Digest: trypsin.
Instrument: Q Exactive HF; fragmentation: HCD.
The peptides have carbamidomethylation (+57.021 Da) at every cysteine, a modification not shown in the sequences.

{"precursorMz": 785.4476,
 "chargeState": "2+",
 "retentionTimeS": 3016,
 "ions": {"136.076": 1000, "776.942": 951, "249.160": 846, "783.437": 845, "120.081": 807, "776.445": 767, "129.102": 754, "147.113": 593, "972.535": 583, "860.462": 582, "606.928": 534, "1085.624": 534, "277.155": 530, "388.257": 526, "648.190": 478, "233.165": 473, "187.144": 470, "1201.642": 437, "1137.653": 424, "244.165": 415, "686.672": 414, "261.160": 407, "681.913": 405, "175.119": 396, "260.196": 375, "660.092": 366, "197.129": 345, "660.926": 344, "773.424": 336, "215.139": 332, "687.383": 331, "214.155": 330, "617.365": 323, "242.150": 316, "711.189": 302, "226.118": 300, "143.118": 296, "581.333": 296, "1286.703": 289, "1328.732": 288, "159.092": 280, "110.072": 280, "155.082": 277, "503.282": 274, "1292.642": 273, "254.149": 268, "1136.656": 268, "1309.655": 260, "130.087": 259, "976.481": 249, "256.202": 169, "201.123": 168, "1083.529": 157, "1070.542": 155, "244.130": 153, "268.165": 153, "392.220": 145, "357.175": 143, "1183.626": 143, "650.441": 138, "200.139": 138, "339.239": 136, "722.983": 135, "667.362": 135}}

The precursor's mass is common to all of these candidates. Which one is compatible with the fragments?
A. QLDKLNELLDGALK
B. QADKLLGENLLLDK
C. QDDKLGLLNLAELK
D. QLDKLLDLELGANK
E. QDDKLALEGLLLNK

QLDKLNELLDGALK, listed as A. Ion types: b and y; matched: 9 for A, 1 for B, 2 for C, 7 for D and 2 for E.

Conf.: firm
Matched peaks:
129.102	y1-H2O
130.087	y1-NH3
147.113	y1
214.155	a2
242.150	b2
260.196	y2
357.175	b3
388.257	y4
503.282	y5
581.333	b5-NH3
776.445	parent-H2O^2+
776.942	parent-H2O^2+ isotope
972.535	y9
1085.624	y10
1328.732	y12